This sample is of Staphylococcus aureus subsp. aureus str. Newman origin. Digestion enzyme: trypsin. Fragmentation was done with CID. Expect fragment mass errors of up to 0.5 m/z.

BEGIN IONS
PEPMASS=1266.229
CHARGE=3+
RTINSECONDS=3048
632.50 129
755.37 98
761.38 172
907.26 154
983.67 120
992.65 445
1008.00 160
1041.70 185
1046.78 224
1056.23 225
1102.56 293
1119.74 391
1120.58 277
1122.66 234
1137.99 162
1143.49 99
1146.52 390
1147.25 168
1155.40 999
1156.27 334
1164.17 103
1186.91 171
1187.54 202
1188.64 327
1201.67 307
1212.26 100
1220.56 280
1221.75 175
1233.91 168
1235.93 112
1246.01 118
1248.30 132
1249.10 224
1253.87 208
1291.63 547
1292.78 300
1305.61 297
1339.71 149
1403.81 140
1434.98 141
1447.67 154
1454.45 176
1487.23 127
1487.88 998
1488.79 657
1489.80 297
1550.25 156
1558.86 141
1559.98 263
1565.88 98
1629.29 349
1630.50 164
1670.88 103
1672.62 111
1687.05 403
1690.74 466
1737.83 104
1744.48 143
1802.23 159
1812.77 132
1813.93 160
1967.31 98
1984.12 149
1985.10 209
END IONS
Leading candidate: GHDDDSSSKEEPAKEEAPAEQ[+0.9840]APVATQTEEVDENR - 65%; alternatively GHDDDSSSKEEPAKEEAPAEQAPVATQTEEVDENR at M+1 - 10%; alternatively none of these - 25%
The extra dalton could be deamidation or an isotope peak.
Matched peaks, taking the likeliest candidate: 632.50: y(5)+ | 761.38: y(6)+ | 1119.74: y(9)+ | 1220.56: y(10)+ | 1291.63: y(11)+ | 1487.88: y(13)+ | 1558.86: y(14)+ | 1985.10: y(18)+ | 1305.61: y(24)++ | 1434.98: y(26)++ | 1629.29: y(30)++ | 1687.05: y(31)++ | 1744.48: y(32)++ | 1802.23: y(33)++ | 1201.67: y(33)+++ | 1187.54: b(11)+ | 1812.77: b(17)+ | 907.26: b(17)++ | 1155.40: b(22)++ | 1253.87: b(24)++ | 1339.71: b(26)++ | 1403.81: b(27)++ | 1454.45: b(28)++ | 1102.56: y(9)-NH3+ | 1670.88: y(15)-NH3+ | 1248.30: y(23)-H2O++ | 1046.78: b(20)-H2O++ | 1120.58: y(9)+ iso1 | 1292.78: y(11)+ iso1 | 1488.79: y(13)+ iso1 | 1813.93: b(17)+ iso1